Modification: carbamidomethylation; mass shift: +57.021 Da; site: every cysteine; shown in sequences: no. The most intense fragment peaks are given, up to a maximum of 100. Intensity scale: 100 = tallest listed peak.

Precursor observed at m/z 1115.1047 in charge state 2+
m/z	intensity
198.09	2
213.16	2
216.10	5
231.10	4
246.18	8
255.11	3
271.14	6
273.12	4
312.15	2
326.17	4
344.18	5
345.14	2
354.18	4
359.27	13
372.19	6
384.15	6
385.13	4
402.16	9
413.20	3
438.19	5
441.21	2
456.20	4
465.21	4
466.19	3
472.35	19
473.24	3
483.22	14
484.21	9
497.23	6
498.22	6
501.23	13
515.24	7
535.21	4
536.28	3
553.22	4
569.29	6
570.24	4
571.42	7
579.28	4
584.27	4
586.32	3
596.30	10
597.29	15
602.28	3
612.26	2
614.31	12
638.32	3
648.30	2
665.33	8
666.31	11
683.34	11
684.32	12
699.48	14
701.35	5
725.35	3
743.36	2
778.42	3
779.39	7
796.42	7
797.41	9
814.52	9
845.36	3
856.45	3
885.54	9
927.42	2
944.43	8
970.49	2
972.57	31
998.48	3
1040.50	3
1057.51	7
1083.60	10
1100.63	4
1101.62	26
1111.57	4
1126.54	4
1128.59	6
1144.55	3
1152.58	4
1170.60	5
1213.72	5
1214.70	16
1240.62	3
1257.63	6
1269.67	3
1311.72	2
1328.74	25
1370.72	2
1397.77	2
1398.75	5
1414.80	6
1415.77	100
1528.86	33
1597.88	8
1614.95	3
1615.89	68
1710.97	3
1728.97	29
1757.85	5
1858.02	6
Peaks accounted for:
- y2+ +VK, 246.18
- y3+ +L, 359.27
- y4+ +L, 472.35
- y5+ +V, 571.42
- y6+ +Q, 699.48
- y8+ +AD, 885.54
- y9+ +S, 972.57
- y10+ +Q[Deamidated], 1101.62
- y11+ +L, 1214.70
- y12+ +N, 1328.74
- y13+ +S, 1415.77
- y14+ +I, 1528.86
- y15+ +S, 1615.89
- y16+ +L, 1728.97
- y17+ +E, 1858.02
- b3+ +VGN, 271.14
- b4+ +T, 372.19
- b5+ +E, 501.23
- b6+ +L, 614.31
- b7+ +S, 701.35
- b11+, 1128.59
- b12+ +Q[Deamidated], 1257.63
- b17+, 1757.85
- y10-H2O+, 1083.60
- y12-NH3+, 1311.72
- y13-H2O+, 1397.77
- y13-NH3+, 1398.75
- y15-H2O+, 1597.88
- y16-H2O+, 1710.97
- b4-H2O+, 354.18
- b5-H2O+, 483.22
- b5-NH3+, 484.21
- b6-H2O+, 596.30
- b6-NH3+, 597.29
- b7-H2O+, 683.34
- b7-NH3+, 684.32
- b8-H2O+, 796.42
- b8-NH3+, 797.41
- b10-NH3+, 998.48
- b11-NH3+, 1111.57
- b12-NH3+, 1240.62
- a5+, 473.24
- a6+, 586.32
- int NT-H2O, 198.09
- int VL, 213.16
- int NT, 216.10
- int TE, 231.10
- int GNT-H2O, 255.11
- int GNT, 273.12
- int TEL, 344.18
- int NTE, 345.14
- int GNTE, 402.16
Match: VGNTELSISNLQ[Deamidated]SADQVLLVK
Confidence in the match: 98%
Chemical formula: C96H165N25O35
Calculated mass: 2228.1900 Da
Explained intensity: 75%
Neutral mass: 2228.195 Da

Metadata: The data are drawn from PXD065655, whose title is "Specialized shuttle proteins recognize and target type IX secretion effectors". Species: Flavobacterium johnsoniae. The sample: strain: CJ1827 (streptomycin-resistant derivative of ATCC 17061); material: cell lysate; medium: Casitone Yeast Extract (CYE); extract: anti-GFP co-immunoprecipitation after DSSO cross-linking. Protein digestion was performed with trypsin. Measurements were performed with Q Exactive Plus as the instrument. These are deconvoluted peaks, so an ion of higher charge, the precursor included, can appear at its 1+ m/z.